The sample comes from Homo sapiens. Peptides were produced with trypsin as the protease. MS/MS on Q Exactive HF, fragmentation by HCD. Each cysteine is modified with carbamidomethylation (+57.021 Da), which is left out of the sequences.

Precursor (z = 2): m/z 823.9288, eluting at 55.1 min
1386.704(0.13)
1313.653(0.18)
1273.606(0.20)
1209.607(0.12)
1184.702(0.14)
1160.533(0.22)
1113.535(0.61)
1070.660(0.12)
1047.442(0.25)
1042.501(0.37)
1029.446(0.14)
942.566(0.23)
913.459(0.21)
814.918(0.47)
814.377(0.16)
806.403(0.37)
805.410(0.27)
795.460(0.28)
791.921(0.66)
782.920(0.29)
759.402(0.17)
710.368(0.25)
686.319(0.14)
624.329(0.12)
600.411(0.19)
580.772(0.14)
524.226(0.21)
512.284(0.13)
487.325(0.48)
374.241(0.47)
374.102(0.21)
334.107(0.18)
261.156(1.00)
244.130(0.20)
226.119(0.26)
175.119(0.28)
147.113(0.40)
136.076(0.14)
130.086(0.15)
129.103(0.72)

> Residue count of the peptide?
It has 14 residues.

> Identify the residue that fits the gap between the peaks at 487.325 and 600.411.
A gap of 113.086 fits leucine or isoleucine (L/I), residue mass 113.084.

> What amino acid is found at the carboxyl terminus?
Residue: lysine (K).

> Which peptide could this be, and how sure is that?
EM(ox)DANKENVILINK [99%]

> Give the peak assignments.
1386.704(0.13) [b12]
1313.653(0.18) [?]
1273.606(0.20) [b11]
1209.607(0.12) [b11-CH4SO]
1184.702(0.14) [y10]
1160.533(0.22) [b10]
1113.535(0.61) [?]
1070.660(0.12) [y9]
1047.442(0.25) [b9]
1042.501(0.37) [?]
1029.446(0.14) [?]
942.566(0.23) [y8]
913.459(0.21) [?]
814.918(0.47) [prec-H2O 2+]
814.377(0.16) [?]
806.403(0.37) [?]
805.410(0.27) [?]
795.460(0.28) [?]
791.921(0.66) [?]
782.920(0.29) [?]
759.402(0.17) [y13 2+]
710.368(0.25) [?]
686.319(0.14) [?]
624.329(0.12) [?]
600.411(0.19) [y5]
580.772(0.14) [b10 2+]
524.226(0.21) [b9 2+]
512.284(0.13) [?]
487.325(0.48) [y4]
374.241(0.47) [y3]
374.102(0.21) [b3-H2O]
334.107(0.18) [internal M(ox)DA]
261.156(1.00) [y2]
244.130(0.20) [y2-NH3]
226.119(0.26) [?]
175.119(0.28) [?]
147.113(0.40) [y1]
136.076(0.14) [?]
130.086(0.15) [y1-NH3]
129.103(0.72) [y1-H2O]

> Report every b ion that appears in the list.
b9, b10, b11 and b12.

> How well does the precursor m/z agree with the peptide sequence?
The error is +5.2 ppm relative to the theoretical m/z of 823.9245.

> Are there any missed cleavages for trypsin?
1, after K6.

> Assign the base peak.
m/z 261.156 is identified as y2, representing the last 2 residues (NK), charge 1+.